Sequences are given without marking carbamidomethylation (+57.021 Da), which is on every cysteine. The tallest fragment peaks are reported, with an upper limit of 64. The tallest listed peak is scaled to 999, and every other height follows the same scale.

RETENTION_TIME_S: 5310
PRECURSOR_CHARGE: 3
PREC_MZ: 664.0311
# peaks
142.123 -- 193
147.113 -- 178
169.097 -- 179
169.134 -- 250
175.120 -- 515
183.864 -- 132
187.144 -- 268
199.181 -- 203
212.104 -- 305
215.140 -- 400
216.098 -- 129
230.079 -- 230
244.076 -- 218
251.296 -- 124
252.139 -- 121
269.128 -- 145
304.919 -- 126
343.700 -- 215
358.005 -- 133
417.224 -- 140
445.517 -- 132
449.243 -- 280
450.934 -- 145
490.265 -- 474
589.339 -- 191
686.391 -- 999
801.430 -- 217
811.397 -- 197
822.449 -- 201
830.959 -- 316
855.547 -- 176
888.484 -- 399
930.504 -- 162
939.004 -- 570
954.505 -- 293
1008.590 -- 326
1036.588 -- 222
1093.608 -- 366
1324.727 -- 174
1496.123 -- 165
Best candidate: ITDSGPRVPIGPNPVLSDR
Confidence in the match: very strong, 99%
Next best: none
PTMs: none
Chemical formula: C86H144N26O28
Theoretical neutral mass: 1989.0643 Da
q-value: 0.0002
Ion assignments:
| m/z | ion |
|---|---|
| 686.391 | y6 |
| 939.004 | y18^2+ |
| 175.120 | y1 |
| 490.265 | y4 |
| 215.140 | b2 |
| 888.484 | y17^2+ |
| 1093.608 | b11 |
| 1008.590 | a10 |
| 830.959 | y16^2+ |
| 212.104 | internal-PN |
| 954.505 | y9 |
| 449.243 | y8^2+ |
| 187.144 | a2 |
| 1036.588 | b10 |
| 343.700 | y6^2+ |
| 822.449 | y16-NH3^2+ |
| 589.339 | y5 |
| 930.504 | y18-NH3^2+ |
| 269.128 | internal-GPN |

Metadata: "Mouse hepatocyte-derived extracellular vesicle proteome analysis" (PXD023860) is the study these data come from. The sample was obtained from Mus musculus. Study of the proteome of extracellular vesicles released by wild-type mouse AML12 hepatocytes, examining fibronectin (FN1) as an EV constituent. EVs were purified from serum-free conditioned medium by differential ultracentrifugation and analysed by shotgun proteomics; no comparison groups are present in the deposited runs. Protein cleavage by trypsin. Analysis was carried out on Q Exactive.